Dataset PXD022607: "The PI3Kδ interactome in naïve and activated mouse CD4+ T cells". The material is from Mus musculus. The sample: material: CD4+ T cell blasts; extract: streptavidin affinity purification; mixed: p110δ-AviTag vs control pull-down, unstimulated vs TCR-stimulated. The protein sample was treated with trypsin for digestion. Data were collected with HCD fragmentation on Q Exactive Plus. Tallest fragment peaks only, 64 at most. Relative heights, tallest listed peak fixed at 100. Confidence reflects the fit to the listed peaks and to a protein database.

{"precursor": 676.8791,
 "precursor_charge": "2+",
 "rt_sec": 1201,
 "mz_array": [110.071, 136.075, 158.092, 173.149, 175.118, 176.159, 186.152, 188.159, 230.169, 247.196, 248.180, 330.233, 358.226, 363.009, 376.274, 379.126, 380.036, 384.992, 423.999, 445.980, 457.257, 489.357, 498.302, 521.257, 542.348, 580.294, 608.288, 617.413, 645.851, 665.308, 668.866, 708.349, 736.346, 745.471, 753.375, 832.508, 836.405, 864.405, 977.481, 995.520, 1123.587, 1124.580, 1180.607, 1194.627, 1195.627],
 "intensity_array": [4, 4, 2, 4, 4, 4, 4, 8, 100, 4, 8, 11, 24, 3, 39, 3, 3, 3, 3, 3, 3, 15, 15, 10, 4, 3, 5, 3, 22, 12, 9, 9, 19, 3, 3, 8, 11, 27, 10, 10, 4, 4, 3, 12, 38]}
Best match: [TMT6plex]-QM[Dioxidation]SGAQIK[TMT6plex] - 90%
Mods: a TMT 6/10/11-plex tag on the N-terminus, dioxidation on M2 and a TMT 6/10/11-plex tag on K8 | Calculated monoisotopic mass: 1351.7535 Da | Matched intensity: 62% | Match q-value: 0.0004 | Neutral mass: 1351.744 Da | Residues whose order the peaks leave open: none
Peak assignments:
- 230.17: tag ion
- 330.23: a1
- 358.23: b1
- 376.27: y1
- 379.13: int(M[Dioxidation]SGA)
- 489.36: y2
- 521.26: b2
- 580.29: a3
- 608.29: b3
- 617.41: y3
- 665.31: b4
- 708.35: a5
- 736.35: b5
- 745.47: y5
- 832.51: y6
- 836.41: a6
- 864.41: b6
- 977.48: b7